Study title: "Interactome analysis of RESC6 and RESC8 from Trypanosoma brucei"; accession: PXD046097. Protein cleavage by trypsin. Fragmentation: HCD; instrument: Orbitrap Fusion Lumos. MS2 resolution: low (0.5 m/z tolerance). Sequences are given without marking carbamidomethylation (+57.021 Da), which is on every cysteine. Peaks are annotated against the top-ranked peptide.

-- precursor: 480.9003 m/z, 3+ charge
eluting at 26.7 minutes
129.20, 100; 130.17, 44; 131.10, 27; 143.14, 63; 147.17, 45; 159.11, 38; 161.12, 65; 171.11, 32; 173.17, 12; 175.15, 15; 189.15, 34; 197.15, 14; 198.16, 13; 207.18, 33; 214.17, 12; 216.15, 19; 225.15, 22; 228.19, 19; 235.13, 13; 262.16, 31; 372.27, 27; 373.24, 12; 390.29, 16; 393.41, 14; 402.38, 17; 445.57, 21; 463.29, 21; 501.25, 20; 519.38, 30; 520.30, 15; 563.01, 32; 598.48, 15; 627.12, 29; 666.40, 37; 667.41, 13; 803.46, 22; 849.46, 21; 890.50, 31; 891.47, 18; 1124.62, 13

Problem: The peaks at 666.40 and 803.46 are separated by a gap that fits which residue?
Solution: gap=137.06; residue=histidine (H); residue mass=137.06

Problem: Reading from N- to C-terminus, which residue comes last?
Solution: Lysine, K.

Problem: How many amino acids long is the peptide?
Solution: The peptide has 13 residues.

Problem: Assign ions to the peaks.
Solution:
  147.17 y1
  262.16 y2
  390.29 y3
  666.40 y5
  803.46 y6
  402.38 y6++
  890.50 y7
  1124.62 y9
  563.01 y9++
  598.48 y10++
  627.12 y11++
  189.15 b2
  159.11 b4++
  129.20 y1-H2O
  372.27 y3-H2O
  501.25 y4-H2O
  171.11 b2-H2O
  228.19 b3-H2O
  161.12 a2
  393.41 y6-H2O++ or y10-H2O+++
  519.38 y4 or y8++
  667.41 y5 isotope
  891.47 y7 isotope

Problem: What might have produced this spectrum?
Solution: STGASFSHFEKDK
Estimated probability: 99%

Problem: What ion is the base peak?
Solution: The ion y1-H2O accounts for m/z 129.20: the last residue (K), charge 1+ after loss of water.